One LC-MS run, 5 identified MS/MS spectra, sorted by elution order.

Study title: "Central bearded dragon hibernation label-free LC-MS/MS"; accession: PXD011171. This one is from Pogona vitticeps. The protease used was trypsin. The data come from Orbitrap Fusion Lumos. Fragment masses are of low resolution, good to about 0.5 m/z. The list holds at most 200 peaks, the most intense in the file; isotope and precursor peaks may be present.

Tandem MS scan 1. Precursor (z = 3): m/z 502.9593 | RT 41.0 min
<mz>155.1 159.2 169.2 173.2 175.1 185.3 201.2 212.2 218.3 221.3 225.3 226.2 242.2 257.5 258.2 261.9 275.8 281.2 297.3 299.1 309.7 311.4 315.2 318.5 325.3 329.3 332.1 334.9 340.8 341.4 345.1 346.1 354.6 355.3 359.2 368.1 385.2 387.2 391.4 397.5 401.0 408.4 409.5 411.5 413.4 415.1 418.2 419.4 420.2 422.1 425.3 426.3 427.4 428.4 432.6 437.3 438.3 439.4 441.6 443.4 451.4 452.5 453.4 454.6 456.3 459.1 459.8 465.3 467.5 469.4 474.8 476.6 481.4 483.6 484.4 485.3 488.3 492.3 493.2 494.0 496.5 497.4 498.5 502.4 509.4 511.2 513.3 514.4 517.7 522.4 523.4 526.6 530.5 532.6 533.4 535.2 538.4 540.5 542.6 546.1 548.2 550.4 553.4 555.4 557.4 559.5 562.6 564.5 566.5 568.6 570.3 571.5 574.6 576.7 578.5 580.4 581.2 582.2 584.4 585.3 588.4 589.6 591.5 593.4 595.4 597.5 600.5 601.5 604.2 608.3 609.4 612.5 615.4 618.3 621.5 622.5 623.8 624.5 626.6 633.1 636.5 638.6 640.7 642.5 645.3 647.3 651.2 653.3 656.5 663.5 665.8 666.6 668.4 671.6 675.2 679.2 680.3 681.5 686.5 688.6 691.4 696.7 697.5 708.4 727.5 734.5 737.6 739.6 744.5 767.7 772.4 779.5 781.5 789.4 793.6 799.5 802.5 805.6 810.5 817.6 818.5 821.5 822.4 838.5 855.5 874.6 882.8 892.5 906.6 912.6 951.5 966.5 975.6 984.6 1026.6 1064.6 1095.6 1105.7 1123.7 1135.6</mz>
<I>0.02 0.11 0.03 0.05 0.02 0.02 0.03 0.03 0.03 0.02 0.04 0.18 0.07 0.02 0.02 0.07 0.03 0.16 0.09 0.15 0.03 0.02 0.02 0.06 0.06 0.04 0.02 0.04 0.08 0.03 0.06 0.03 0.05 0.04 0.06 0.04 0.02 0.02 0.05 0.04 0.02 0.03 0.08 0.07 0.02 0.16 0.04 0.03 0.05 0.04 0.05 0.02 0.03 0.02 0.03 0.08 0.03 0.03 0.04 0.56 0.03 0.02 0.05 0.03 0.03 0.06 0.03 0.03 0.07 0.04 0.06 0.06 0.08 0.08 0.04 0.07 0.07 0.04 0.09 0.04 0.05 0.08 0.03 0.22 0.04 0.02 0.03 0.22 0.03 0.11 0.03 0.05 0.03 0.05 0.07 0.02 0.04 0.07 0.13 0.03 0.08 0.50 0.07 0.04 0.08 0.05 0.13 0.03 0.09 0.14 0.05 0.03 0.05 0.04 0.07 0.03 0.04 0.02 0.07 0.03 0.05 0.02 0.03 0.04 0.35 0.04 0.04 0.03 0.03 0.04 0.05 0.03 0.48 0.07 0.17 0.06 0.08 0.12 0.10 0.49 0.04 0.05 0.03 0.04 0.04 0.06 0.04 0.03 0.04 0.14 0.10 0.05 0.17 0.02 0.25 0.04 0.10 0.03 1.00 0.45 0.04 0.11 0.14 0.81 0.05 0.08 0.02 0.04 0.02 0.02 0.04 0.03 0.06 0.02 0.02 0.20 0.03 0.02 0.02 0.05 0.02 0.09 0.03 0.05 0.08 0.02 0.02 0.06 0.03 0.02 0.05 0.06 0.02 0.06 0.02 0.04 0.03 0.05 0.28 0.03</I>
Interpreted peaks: y2 = 218.3; y4 = 443.4; y5 = 514.4; y6 = 615.4; y7 = 686.5; y8 = 799.5; y9 = 912.6; y10 = 1026.6; y11 = 1123.7; y11 2+ = 562.6; y12 2+ = 626.6; y13 2+ = 675.2; b2 = 159.2; b5 = 481.4; b6 = 595.4; b7 = 708.4; b8 = 821.5; b9 = 892.5; y7-H2O = 668.4; b8 iso1 = 822.4
Suggested sequence: SAPKPNILATAPQAK (99%)
Bond coverage: 11 of 14 | Source protein: Cytochrome b-c1 complex subunit 2, mitochondrial (UQCRC2, A0A6J0U360) | Taxon: Pogona vitticeps | Precursor neutral mass: 1505.856 Da

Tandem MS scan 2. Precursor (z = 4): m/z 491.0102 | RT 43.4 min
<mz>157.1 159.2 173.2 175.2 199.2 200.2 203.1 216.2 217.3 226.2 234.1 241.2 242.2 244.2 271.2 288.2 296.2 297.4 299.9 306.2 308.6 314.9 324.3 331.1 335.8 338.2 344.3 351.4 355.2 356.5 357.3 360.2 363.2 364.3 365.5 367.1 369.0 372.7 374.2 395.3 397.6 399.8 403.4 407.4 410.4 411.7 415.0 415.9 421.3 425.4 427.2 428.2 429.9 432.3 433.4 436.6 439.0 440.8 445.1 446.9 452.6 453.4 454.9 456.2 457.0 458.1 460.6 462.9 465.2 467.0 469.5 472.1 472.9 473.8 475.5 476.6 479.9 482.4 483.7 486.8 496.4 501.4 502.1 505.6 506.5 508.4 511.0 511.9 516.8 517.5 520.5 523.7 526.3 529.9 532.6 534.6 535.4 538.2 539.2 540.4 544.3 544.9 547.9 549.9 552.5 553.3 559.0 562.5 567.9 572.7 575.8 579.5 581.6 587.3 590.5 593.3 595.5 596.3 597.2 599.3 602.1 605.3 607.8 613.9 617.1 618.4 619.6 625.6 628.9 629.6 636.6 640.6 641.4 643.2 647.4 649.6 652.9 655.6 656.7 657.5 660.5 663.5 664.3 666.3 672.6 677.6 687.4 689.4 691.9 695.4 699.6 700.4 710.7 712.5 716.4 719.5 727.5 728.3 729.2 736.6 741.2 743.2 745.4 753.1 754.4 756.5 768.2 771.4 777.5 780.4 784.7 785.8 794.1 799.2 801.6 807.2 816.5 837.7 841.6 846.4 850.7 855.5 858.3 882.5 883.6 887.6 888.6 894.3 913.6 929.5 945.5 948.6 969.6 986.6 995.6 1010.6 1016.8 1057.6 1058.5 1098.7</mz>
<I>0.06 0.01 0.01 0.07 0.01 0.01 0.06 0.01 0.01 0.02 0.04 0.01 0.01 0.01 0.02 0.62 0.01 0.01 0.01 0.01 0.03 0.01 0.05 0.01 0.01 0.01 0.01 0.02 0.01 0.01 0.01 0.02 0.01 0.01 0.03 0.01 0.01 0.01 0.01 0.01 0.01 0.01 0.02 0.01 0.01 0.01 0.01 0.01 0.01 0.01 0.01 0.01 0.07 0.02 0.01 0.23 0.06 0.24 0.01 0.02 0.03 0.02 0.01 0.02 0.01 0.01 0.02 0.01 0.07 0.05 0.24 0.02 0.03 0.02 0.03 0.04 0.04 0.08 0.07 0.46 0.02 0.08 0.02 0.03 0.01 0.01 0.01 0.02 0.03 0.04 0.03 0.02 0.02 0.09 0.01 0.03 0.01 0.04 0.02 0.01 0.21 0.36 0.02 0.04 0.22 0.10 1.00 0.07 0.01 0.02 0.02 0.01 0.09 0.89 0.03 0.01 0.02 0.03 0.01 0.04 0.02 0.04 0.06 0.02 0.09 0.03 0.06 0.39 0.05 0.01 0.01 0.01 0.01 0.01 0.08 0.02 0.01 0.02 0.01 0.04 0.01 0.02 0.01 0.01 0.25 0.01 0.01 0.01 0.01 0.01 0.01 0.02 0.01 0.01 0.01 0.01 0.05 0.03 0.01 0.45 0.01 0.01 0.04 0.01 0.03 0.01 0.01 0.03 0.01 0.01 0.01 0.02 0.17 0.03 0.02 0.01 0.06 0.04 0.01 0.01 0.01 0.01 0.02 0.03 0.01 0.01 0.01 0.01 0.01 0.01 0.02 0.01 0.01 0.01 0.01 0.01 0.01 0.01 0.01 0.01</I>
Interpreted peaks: y2 = 288.2; y5 = 647.4; y8 2+ = 516.8; y9 2+ = 552.5; y10 2+ = 617.1; y12 3+ = 501.4; y14 3+ = 587.3; y15 3+ = 625.6; b2 = 203.1; b14 3+ = 559.0; b5-NH3 = 599.3; y13 3+ or y9-NH3 2+ = 544.3; prec-H2O 4+ = 486.8
Suggested sequence: SDKERLEAQTRPFDLR (99%)
Bond coverage: 8 of 15 | Source protein: Myosin-6 (LOC110087834, A0ABM5EJ37) | Taxon: Pogona vitticeps | Precursor neutral mass: 1960.012 Da

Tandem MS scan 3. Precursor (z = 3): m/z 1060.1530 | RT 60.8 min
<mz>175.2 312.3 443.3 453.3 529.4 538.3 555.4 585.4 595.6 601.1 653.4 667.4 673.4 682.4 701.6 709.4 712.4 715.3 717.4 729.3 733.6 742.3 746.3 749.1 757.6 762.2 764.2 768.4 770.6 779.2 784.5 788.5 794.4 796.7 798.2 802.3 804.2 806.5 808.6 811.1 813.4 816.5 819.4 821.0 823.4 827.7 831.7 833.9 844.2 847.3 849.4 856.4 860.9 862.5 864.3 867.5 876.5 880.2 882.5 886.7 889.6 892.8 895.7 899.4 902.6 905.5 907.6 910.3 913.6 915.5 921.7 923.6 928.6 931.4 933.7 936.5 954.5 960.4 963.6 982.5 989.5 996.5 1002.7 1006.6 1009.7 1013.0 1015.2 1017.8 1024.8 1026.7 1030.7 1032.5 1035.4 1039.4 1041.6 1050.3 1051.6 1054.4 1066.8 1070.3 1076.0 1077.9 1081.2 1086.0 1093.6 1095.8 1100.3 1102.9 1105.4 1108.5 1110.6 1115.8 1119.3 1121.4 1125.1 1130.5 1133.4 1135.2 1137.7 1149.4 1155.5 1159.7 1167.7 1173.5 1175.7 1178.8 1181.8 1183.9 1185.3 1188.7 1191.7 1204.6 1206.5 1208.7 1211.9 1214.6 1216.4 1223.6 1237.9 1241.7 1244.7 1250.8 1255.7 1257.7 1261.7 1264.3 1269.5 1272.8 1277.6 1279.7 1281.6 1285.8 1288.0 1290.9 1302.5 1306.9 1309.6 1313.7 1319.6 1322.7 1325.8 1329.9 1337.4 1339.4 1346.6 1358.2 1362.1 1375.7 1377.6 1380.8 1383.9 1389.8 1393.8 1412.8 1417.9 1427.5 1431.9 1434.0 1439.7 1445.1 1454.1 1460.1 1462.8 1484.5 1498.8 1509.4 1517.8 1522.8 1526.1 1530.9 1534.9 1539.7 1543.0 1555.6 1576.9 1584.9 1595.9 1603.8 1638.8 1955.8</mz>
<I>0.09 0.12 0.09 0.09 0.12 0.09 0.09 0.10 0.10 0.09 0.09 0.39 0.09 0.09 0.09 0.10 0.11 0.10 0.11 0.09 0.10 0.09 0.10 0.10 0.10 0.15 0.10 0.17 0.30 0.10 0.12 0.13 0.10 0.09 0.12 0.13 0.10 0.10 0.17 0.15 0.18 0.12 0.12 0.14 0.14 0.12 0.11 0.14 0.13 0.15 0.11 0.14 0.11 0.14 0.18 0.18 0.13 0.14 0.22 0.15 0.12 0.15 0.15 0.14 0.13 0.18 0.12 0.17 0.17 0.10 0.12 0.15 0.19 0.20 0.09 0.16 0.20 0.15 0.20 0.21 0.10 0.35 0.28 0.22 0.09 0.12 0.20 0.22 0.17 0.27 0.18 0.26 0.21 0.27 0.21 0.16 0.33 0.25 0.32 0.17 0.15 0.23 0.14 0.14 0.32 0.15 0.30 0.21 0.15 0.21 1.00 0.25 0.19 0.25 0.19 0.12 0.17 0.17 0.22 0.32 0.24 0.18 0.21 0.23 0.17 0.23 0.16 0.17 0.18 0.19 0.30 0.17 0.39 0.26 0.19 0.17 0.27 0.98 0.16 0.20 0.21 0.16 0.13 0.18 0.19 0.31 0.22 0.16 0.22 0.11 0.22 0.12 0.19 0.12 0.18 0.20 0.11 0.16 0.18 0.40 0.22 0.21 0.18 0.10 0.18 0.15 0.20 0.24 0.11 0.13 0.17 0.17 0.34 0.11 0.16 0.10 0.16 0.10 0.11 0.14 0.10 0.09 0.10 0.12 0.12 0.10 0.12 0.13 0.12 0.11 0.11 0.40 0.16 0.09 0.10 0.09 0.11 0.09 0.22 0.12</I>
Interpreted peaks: y1 = 175.2; y2 = 312.3; y5 = 667.4; y6 = 768.4; y7 = 882.5; y8 = 996.5; y9 = 1110.6; y10 = 1223.6; y11 = 1322.7; y12 = 1393.8; y23 2+ = 1325.8; b5 = 529.4; b7 = 717.4; b12 = 1277.6; b14 = 1539.7; b15 = 1638.8; b21 2+ = 1149.4; b22 2+ = 1206.5; y12-H2O = 1375.7; y13-H2O = 1522.8; b8-H2O = 813.4
Suggested sequence: IKASEGMNNGC[Carbamidomethyl]DFDVFAVINNNTPEEHR (99%)
Bond coverage: 15 of 27 | Source protein: Protein-glutamine gamma-glutamyltransferase 2 (TGM2, A0ABM5G4V5) | Taxon: Pogona vitticeps | Precursor neutral mass: 3177.437 Da

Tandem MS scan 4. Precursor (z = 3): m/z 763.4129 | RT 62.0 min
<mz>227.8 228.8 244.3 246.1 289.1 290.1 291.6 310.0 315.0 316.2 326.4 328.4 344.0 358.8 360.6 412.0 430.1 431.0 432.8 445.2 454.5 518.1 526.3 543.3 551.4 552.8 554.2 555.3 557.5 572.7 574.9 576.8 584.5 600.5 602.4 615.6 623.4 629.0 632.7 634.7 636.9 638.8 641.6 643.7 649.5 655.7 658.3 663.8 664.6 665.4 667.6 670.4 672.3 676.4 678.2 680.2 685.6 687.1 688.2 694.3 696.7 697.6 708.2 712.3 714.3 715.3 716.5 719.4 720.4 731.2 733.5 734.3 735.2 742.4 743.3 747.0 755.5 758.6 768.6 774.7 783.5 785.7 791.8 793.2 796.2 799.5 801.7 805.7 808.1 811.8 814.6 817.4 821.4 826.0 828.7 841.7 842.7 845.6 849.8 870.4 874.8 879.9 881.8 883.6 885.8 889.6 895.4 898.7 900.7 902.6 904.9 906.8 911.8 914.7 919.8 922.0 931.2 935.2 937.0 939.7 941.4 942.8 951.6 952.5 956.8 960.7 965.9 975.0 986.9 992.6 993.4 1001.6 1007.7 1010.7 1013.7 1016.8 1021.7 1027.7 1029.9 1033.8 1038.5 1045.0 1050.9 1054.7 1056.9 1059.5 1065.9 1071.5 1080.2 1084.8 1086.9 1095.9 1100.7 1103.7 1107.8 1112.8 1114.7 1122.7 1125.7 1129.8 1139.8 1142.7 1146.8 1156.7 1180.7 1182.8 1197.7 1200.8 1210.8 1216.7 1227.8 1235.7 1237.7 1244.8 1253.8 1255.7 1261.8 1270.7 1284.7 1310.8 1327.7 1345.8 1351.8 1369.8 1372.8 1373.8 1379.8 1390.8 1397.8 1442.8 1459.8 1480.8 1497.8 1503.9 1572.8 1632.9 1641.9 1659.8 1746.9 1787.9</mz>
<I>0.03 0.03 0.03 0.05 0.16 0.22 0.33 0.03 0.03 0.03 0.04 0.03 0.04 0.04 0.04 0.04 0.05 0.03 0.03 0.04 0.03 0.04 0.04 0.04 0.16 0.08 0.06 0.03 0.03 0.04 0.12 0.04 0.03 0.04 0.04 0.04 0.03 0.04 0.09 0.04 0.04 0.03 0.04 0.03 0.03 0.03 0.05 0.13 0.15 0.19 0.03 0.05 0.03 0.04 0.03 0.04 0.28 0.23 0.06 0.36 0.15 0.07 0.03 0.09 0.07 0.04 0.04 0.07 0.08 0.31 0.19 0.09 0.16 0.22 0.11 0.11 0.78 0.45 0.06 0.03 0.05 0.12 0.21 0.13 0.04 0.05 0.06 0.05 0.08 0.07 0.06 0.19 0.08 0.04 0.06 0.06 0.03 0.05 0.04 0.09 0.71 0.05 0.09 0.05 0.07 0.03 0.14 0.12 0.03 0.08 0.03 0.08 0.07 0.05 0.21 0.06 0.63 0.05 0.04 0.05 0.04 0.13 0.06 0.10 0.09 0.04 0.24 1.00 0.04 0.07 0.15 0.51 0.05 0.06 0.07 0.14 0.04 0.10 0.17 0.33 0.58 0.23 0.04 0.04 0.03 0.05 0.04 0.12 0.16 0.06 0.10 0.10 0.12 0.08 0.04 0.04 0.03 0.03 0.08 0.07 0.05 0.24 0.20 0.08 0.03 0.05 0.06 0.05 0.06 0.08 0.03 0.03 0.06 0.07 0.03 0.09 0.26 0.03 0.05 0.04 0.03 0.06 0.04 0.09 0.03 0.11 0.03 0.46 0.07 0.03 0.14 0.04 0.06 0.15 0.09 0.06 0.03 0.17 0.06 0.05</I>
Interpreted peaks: y8 = 1033.8; y9 = 1146.8; y10 = 1261.8; y11 = 1390.8; y12 = 1503.9; y13 = 1632.9; y13 2+ = 817.4; y14 = 1746.9; y17 2+ = 1038.5; b8 = 898.7; b9 = 1027.7; b10 = 1142.7; b11 = 1255.7; b12 = 1369.8; b12 2+ = 685.6; b13 = 1497.8; b15 2+ = 870.4; y7-NH3 = 902.6; y8-NH3 = 1016.8; y11-NH3 = 1373.8
Suggested sequence: VNKSINEIEDLNQKIFDLR (99%)
Bond coverage: 11 of 18 | Source protein: Troponin I, cardiac muscle (TNNI3, A0ABM5EI20) | Taxon: Pogona vitticeps | Precursor neutral mass: 2287.217 Da

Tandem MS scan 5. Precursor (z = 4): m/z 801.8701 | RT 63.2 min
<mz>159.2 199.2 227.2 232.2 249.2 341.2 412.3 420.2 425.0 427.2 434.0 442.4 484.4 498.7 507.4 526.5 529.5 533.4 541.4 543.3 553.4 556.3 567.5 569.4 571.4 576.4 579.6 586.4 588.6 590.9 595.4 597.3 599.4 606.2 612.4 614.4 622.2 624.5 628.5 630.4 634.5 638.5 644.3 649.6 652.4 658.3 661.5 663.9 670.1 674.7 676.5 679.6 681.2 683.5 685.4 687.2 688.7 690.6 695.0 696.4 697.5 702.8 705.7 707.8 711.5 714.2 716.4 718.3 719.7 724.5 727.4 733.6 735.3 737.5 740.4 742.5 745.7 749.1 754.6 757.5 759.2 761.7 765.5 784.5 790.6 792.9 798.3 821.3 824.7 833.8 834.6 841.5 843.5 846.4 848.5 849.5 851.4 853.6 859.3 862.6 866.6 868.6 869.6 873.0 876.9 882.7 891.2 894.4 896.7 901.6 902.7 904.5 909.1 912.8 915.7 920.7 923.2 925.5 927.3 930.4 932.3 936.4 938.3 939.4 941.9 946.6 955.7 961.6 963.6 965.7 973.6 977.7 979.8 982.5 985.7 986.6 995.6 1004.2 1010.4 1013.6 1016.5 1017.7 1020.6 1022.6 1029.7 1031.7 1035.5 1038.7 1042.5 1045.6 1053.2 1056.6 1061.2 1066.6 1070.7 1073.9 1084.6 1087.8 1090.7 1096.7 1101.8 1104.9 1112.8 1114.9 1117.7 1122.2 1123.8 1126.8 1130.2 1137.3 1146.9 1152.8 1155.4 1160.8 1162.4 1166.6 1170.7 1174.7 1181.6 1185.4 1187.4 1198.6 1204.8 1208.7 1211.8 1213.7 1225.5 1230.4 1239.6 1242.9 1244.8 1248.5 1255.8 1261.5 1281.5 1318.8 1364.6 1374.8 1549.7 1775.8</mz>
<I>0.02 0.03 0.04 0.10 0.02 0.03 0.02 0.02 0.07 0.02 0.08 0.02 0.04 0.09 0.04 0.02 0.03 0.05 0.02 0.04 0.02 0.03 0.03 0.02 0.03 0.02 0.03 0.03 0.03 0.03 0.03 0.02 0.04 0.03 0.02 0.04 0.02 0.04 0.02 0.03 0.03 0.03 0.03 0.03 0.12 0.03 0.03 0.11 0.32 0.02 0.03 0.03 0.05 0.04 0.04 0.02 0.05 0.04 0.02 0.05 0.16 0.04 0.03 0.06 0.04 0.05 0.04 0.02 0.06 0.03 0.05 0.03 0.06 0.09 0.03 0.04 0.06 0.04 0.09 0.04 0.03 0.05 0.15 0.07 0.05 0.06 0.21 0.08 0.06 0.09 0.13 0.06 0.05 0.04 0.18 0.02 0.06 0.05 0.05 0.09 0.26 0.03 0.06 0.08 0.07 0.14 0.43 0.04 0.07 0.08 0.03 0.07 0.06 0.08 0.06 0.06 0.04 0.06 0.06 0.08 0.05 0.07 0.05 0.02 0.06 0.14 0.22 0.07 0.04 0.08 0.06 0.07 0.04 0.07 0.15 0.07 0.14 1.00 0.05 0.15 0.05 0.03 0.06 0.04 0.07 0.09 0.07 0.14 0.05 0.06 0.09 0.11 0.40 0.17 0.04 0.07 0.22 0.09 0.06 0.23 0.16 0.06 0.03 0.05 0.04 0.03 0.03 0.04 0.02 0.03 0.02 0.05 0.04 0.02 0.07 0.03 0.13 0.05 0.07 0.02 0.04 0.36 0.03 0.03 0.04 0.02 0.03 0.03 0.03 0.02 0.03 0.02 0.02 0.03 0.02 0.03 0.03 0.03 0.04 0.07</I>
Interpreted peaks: y2 = 232.2; y5 = 533.4; y10 = 1035.5; y13 2+ = 697.5; y15 2+ = 798.3; y16 2+ = 833.8; y17 2+ = 891.2; y18 2+ = 955.7; y19 2+ = 1004.2; y19 3+ = 670.1; y20 2+ = 1061.2; y21 2+ = 1096.7; b6 = 652.4; b7 = 765.5; b8 = 866.6; b9 = 1013.6; b10 = 1084.6; b11 = 1198.6; y18-H2O 2+ = 946.6; y21-H2O 2+ = 1087.8; b9-H2O = 995.6; b10-H2O = 1066.6; a7 = 737.5; a9 = 985.7; a10 = 1056.6; b8-H2O or b24 3+ = 848.5
Suggested sequence: SRGFGFITFANPENASDAMRAMNGESVDGR (99%)
Bond coverage: 14 of 29 | Source protein: RNA-binding protein 3 (LOC110081131, A0A6J0TXJ0) | Taxon: Pogona vitticeps | Precursor neutral mass: 3203.451 Da